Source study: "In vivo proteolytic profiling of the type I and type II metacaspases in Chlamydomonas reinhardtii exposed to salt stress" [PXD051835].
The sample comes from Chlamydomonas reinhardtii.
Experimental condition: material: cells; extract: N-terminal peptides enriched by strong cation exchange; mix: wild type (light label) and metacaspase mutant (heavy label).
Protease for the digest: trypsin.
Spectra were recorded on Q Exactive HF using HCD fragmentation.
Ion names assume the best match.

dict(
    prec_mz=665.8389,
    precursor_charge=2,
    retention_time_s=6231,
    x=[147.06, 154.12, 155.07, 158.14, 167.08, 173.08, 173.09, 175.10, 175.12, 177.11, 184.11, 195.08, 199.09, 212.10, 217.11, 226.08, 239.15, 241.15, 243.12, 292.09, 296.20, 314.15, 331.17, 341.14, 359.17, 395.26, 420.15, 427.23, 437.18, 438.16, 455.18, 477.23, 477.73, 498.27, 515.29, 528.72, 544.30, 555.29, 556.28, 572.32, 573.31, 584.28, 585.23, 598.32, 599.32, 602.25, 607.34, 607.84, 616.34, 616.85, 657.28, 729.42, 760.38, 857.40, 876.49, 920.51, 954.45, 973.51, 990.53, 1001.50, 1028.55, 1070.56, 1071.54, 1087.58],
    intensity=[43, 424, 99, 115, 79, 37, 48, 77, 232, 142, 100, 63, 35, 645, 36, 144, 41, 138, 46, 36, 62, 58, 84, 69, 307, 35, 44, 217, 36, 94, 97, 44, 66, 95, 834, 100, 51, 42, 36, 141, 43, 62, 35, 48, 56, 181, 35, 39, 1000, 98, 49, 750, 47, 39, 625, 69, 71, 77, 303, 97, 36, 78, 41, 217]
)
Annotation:
175.12 → y1
515.29 → y5
616.34 → y6
729.42 → y7
876.49 → y8
990.53 → y9
1087.58 → y10
544.30 → y10++
341.14 → b3
455.18 → b4
602.25 → b5
498.27 → y5-NH3
598.32 → y6-H2O
599.32 → y6-NH3
973.51 → y9-NH3
1070.56 → y10-NH3
226.08 → b2-H2O
437.18 → b4-H2O
438.16 → b4-NH3
585.23 → b5-NH3
184.11 → NP-CO internal
212.10 → NP internal
359.17 → PNF internal
Hits: {"[+42.0106]-SNPNFITPGSVR": 0.99}
Formula: C58H91N17O19 | Matched intensity: 66% | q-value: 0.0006 | Taxon: Chlamydomonas reinhardtii | Measured neutral mass: 1329.663 Da | Residues whose order the peaks leave open: S1-N2, P8-V11